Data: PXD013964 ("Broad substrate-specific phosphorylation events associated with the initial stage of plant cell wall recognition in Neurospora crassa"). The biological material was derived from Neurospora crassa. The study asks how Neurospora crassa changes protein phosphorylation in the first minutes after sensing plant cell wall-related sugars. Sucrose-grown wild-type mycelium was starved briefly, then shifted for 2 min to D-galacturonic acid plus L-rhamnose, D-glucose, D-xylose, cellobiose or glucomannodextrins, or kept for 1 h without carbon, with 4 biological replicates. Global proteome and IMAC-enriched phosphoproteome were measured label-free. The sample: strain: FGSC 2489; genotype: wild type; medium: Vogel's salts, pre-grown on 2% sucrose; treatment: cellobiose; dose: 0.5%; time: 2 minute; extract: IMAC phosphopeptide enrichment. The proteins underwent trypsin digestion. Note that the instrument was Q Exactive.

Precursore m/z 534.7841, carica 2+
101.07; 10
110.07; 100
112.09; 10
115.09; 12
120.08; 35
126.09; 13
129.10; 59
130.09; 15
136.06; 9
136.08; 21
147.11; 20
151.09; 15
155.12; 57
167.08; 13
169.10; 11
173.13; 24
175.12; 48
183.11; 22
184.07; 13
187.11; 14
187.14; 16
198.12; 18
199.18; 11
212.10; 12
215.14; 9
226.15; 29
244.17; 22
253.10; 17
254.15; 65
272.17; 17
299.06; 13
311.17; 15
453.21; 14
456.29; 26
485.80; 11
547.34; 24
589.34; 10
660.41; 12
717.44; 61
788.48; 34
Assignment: S[Phospho]LAGLFRPK (99%)
Chemical formula: C46H78N13O14P; Error: +0.7 ppm; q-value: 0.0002; Protein: Protein BNI4 (NCU00064, Q7RX86); Location: 548-556; Taxon: Neurospora crassa; Neutral mass: 1067.554 Da
Matched peaks: b3-H3PO4+ = 254.15 | y6+ = 717.44 | y1-H2O+ = 129.10 | immonium F = 120.08 | y7+ = 788.48 | y2-H2O+ = 226.15 | y4+ = 547.34 | y2+ = 244.17 | b2-H3PO4+ = 183.11 | y1+ = 147.11 | a2+ = 253.10 | y1-NH3+ = 130.09 | b4-H3PO4+ = 311.17 | prec-H3PO4++ = 485.80 | immonium R-NH3 = 112.09